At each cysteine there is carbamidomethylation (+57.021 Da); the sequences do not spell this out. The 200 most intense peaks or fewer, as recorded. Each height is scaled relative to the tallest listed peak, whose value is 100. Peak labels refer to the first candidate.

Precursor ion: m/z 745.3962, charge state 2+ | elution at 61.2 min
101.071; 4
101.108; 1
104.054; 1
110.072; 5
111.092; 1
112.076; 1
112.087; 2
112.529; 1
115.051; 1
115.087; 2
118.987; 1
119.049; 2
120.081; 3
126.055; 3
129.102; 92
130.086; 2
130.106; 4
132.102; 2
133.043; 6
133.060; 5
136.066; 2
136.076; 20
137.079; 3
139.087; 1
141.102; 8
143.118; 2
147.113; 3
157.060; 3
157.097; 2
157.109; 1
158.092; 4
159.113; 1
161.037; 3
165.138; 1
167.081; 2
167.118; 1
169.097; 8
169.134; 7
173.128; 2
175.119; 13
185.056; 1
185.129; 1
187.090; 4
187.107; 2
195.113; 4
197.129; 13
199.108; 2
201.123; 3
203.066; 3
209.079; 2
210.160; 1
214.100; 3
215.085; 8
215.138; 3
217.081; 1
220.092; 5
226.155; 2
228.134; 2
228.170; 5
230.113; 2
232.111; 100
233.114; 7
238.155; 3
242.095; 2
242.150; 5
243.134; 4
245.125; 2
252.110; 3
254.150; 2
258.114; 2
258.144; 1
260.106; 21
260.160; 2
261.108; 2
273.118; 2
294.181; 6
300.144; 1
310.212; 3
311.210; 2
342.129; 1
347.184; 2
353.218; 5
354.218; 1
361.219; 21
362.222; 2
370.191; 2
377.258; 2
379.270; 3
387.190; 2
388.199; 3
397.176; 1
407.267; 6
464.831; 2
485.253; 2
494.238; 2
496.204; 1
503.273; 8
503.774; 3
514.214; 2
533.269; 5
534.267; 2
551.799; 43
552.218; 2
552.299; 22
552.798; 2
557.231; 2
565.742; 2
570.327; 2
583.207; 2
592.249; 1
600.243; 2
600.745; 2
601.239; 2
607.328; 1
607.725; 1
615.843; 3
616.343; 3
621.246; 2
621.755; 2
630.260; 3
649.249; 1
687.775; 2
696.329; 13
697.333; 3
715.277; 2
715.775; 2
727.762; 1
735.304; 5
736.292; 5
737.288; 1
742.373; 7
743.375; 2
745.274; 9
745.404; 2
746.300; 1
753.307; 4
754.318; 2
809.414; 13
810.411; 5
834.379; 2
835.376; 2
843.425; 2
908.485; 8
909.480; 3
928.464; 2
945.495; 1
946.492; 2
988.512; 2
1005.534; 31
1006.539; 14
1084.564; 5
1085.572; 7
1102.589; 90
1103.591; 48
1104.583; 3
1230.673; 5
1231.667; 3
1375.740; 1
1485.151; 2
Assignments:
175.119	y1 +R
361.219	y3 +VS
533.269	y5 +GD
696.329	y6 +Y
809.414	y7 +I
908.485	y8 +V
1005.534	y9 +P
503.273	y9^2
1102.589	y10 +P
551.799	y10^2
1230.673	y11 +K
615.843	y11^2
260.106	b2 +CV
388.199	b3 +K
485.253	b4 +P
157.109	y1-18
158.092	y1-17
245.125	y2-17
988.512	y9-17
1084.564	y10-18
1085.572	y10-17
607.328	y11-17^2
242.095	b2-18
370.191	b3-18
133.043	a1
232.111	a2
159.113	int(VS-28)
167.118	int(PP-28)
169.097	int(VS-18)
169.134	int(PV-28)
187.107	int(VS)
195.113	int(PP)
197.129	int(PV)
226.155	int(KP)
228.170	int(VK)
294.181	int(PPV)
310.212	int(PVI)
407.267	int(PPVI)
570.327	int(PPVIY)
101.108	Imm-K
112.087	Imm-R-17
136.076	Imm-Y
137.079	Imm-Y+i
233.114	a2+i
261.108	b2+i
362.222	y3+i
503.774	y9^2+i
534.267	y5+i
552.299	y10^2+i
552.798	y10^2+2i
616.343	y11^2+i
697.333	y6+i
810.411	y7+i
1006.539	y9+i
1103.591	y10+i
1231.667	y11+i
Leading candidate: CVKPPVIYGDVSR
Estimated probability: 0.99
Competing matches: -
Formula: C66H108N18O19S
Intensity explained: 64%
Cleavages seen: 9 of 12
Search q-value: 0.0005
Neutral mass: 1488.778 Da

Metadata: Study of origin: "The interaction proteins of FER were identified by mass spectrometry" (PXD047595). Biological source: Arabidopsis thaliana. Conditions of this sample: genotype: FER-GFP transgenic; treatment: FER-GFP pull-down. Digestion enzyme: trypsin. Fragmentation was carried out by HCD, with Q Exactive Plus as the instrument.